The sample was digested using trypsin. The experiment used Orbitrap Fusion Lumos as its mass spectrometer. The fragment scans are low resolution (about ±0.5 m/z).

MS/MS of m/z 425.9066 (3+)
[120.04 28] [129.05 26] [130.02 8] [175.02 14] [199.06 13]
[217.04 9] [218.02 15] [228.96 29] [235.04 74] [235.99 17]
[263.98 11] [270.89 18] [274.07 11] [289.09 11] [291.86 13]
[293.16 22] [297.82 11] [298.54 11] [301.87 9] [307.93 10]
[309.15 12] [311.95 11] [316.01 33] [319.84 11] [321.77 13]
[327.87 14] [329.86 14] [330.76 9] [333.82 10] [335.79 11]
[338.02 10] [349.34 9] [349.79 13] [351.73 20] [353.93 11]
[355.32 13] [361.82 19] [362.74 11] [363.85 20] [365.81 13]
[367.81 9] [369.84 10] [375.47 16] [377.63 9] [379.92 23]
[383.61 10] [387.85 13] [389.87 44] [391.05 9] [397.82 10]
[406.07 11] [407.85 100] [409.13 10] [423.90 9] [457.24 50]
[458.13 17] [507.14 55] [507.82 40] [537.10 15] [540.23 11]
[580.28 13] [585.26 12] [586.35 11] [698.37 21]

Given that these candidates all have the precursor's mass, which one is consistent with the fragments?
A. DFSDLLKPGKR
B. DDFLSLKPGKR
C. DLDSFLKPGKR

DFSDLLKPGKR, labeled A.

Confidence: confident, 99%
Ion assignments:
immonium F 120.04
y1 175.02
a2 235.04
y5^2+ 293.16
y6^2+ 349.79
y4 457.24
y4 M+1 458.13
y9^2+ 507.14
y5 585.26
y6 698.37